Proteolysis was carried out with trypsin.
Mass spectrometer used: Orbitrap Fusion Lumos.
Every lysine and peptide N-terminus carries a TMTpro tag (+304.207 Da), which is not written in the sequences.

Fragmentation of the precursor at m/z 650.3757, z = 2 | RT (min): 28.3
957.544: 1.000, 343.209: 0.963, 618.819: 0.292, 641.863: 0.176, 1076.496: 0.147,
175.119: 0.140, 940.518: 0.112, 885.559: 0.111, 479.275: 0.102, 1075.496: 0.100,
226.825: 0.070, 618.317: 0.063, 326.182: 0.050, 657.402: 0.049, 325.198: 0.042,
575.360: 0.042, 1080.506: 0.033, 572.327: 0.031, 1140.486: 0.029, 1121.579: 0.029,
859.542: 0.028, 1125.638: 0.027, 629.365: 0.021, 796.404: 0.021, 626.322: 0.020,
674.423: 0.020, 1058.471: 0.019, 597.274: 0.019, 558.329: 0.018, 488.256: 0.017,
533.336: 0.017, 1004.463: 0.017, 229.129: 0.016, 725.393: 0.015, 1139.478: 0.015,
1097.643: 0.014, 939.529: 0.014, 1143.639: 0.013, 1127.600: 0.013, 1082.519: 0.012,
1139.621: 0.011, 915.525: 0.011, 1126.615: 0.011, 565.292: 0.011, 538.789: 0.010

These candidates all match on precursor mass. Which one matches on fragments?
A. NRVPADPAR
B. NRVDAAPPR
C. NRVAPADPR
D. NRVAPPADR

Option A, NRVPADPAR.

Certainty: high
Peaks accounted for: y1 (175.12), y3 (343.21), y6 (626.32), y7 (725.39), b2 (575.36), b3 (674.42), b6 (957.54), b6 2+ (479.28), b8 (1125.64), y2-NH3 (229.13), y3-H2O (325.20), y3-NH3 (326.18), b2-NH3 (558.33), b3-NH3 (657.40), b6-H2O (939.53), b6-NH3 (940.52), a8 (1097.64), prec-NH3 2+ (641.86)